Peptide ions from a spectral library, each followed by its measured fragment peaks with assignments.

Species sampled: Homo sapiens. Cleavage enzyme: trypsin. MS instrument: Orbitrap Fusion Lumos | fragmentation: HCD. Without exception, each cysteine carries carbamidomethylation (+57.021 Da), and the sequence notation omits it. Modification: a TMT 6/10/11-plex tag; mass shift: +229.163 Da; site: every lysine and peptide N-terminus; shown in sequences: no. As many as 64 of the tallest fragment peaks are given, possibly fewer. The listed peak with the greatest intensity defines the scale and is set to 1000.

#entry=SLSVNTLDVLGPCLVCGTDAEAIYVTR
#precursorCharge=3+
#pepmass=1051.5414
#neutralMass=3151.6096
m/z & intensità & assegnazione \\
110.072 & 65 &  \\
110.664 & 52 &  \\
114.861 & 44 &  \\
115.103 & 36 &  \\
120.080 & 107 &  \\
122.048 & 49 &  \\
133.691 & 44 &  \\
140.053 & 50 &  \\
153.679 & 56 &  \\
154.770 & 57 &  \\
159.093 & 59 &  \\
163.058 & 65 &  \\
175.119 & 140 & y1 \\
178.325 & 1000 &  \\
229.118 & 65 & internal LD \\
230.170 & 331 & intact tag \\
258.090 & 130 & internal PC \\
276.168 & 85 & y2 \\
315.111 & 190 & internal GPC \\
329.536 & 70 &  \\
330.163 & 72 & internal TLD \\
367.574 & 66 &  \\
371.176 & 104 & internal PCL \\
375.240 & 120 & y3 \\
376.275 & 106 &  \\
472.787 & 88 &  \\
517.319 & 147 & b3 \\
521.294 & 148 &  \\
522.274 & 64 &  \\
538.299 & 177 & y4 \\
616.386 & 186 & b4 \\
651.373 & 109 & y5 \\
663.326 & 127 &  \\
722.425 & 131 & y6 \\
730.431 & 298 & b5 \\
819.425 & 84 &  \\
820.437 & 85 &  \\
831.480 & 178 & b6 \\
851.450 & 98 & y7 \\
922.499 & 219 & y8 \\
933.518 & 86 &  \\
944.565 & 99 & b7 \\
1059.585 & 708 & b8 \\
1082.179 & 80 &  \\
1148.602 & 83 &  \\
1158.653 & 347 & b9 \\
1159.968 & 139 &  \\
1195.605 & 196 & y11 \\
1271.737 & 344 & b10 \\
1328.751 & 140 & b11 \\
1329.777 & 90 &  \\
1355.635 & 383 & y12 \\
1356.620 & 159 &  \\
1454.670 & 165 & y13 \\
1455.707 & 103 &  \\
P(correct): 99%